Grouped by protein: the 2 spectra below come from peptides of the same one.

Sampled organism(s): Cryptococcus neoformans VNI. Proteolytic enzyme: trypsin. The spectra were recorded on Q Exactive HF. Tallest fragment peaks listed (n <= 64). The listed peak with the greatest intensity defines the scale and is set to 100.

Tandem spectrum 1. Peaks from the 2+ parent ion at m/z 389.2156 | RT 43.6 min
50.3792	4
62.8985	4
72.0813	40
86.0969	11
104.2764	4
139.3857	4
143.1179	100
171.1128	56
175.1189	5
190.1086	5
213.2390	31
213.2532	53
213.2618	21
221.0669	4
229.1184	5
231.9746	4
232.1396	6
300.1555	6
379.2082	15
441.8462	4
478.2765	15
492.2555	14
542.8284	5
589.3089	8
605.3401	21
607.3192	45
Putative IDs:
1. AVEVFGR - 0.99
Identified fragments:
  143.1179 a2
  171.1128 b2
  607.3192 y5
  72.0813 immonium V
  478.2765 y4
  379.2082 y3
  589.3089 y5-H2O
  300.1555 b3
  232.1396 y2
  175.1189 y1
  229.1184 internal VE

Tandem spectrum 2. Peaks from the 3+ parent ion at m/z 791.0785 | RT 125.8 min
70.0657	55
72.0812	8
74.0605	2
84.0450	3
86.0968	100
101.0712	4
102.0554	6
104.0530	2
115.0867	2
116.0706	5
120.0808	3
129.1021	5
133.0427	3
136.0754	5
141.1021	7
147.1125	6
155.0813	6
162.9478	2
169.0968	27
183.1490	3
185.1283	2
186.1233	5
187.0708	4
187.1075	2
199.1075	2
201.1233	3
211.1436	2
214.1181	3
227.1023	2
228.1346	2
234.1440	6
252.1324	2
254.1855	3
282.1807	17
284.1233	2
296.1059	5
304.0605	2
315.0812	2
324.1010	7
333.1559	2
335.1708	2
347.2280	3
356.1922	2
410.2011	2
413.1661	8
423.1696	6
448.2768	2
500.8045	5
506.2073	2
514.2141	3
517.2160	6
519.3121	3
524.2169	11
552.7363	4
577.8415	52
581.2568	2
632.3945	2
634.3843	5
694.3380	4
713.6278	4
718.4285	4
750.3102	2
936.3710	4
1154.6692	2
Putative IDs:
1. C(+57.02)YVTPEGEPALPGPTGLLATLSK - 0.99
Identified fragments:
  86.0968 immonium L/I
  70.0657 immonium P
  577.8415 y12(2+)
  169.0968 internal PA
  282.1807 internal PAL
  524.2169 b4
  72.0812 immonium V
  413.1661 internal PEGE
  324.1010 b2
  141.1021 internal PA-CO
  423.1696 b3
  102.0554 immonium E
  234.1440 y2
  147.1125 y1
  155.0813 internal PG
  136.0754 immonium Y
  296.1059 a2
  500.8045 y10(2+)
  129.1021 y1-H2O
  634.3843 y13(2+)
  936.3710 b8
  187.0708 internal EG
  718.4285 y15(2+)
  183.1490 internal LP-CO
  84.0450 immonium E-H2O
  519.3121 y5
  201.1233 internal VT
  133.0427 a1
  347.2280 y3
  448.2768 y4
  581.2568 internal PEGEPA
  1154.6692 y12
  227.1023 internal PE
  506.2073 b4-H2O
  185.1283 internal AL
  284.1233 internal PEG
  74.0605 y1(2+)
  211.1436 internal LP
  199.1075 internal TP
  252.1324 internal PGP
  410.2011 internal PGPTG
  750.3102 b6
  632.3945 y6

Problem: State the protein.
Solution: Short-chain dehydrogenase (CNAG_06764, J9VI22).

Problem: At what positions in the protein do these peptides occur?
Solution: AVEVFGR (83-89), CYVTPEGEPALPGPTGLLATLSK (268-290).

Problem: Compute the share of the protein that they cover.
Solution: 10%, that is 30 of 292 residues.